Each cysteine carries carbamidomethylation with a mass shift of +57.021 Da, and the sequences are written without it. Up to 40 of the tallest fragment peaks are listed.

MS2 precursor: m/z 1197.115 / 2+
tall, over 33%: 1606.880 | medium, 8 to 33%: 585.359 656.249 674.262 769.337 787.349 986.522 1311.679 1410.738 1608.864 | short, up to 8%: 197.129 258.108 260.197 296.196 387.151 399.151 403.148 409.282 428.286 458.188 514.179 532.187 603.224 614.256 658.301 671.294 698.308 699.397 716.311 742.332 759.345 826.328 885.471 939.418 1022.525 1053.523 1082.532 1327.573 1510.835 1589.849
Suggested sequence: AAEGETDIPVVIPDTWNPDILK
Certainty: high, 90%
Modified residues: none; Calculated mass: 2392.2162 Da; Explained intensity: 82%; Bonds covered: 10 of 21; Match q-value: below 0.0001; Observed mass: 2392.215 Da; Residues whose order the peaks leave open: A1-E5, T6-D7, P9-V10, I12-D14, P18-I20, L21-K22
Ions assigned: 197.13 int PV; 258.11 int AEG; 260.20 y2; 296.20 int PVV; 387.15 int AEGE; 403.15 int GETD; 409.28 int IPVV; 458.19 b5; 585.36 y5; 614.26 int PDTWN; 656.25 b7-H2O; 674.26 b7; 699.40 y6; 759.35 a8; 769.34 b8-H2O; 787.35 b8; 885.47 y7; 986.52 y8; 1082.53 b11; 1311.68 y11; 1410.74 y12; 1589.85 y14-NH3; 1606.88 y14

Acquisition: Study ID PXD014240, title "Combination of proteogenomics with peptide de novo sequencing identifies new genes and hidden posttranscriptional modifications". The sample was sourced from Sordaria macrospora. Conditions of this sample: strain: R19027 (wild type); genotype: wild type; genome: PRJNA391581; material: mycelium; time: 7 days; medium: BMM liquid medium; method: trypsin digestion, pH 8. The proteins underwent trypsin digestion.